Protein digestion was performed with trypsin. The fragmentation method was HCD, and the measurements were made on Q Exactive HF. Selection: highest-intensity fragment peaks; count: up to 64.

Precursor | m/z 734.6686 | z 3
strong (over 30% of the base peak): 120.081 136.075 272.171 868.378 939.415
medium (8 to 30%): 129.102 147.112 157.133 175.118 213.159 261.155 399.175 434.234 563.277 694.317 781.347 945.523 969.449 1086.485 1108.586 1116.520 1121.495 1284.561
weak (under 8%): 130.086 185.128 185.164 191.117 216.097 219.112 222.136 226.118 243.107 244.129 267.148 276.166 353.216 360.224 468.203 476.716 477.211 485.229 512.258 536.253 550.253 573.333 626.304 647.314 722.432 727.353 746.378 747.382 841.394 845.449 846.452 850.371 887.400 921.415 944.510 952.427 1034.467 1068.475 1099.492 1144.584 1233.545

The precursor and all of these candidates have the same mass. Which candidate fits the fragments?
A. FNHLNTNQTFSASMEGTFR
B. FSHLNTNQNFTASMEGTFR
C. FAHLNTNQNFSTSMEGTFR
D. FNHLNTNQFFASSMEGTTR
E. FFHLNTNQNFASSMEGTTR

The peptide is FNHLNTNQFFASSMEGTTR (D).

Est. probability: 0.99
Identified fragments:
  175.118 y(1)
  276.166 y(2)
  434.234 y(4)
  563.277 y(5)
  694.317 y(6)
  781.347 y(7)
  868.378 y(8)
  939.415 y(9)
  1086.485 y(10)
  1233.545 y(11)
  399.175 b(3)
  512.258 b(4)
  626.304 b(5)
  727.353 b(6)
  841.394 b(7)
  969.449 b(8)
  485.229 b(8)^2
  1116.520 b(9)
  850.371 y(8)-H2O
  921.415 y(9)-H2O
  1068.475 y(10)-H2O
  952.427 b(8)-NH3
  476.716 b(8)-NH3^2
  1099.492 b(9)-NH3
  550.253 b(9)-NH3^2
  191.117 int. FA-CO
  216.097 int. NT
  219.112 int. FA
  243.107 int. NQ
  120.081 imm(F)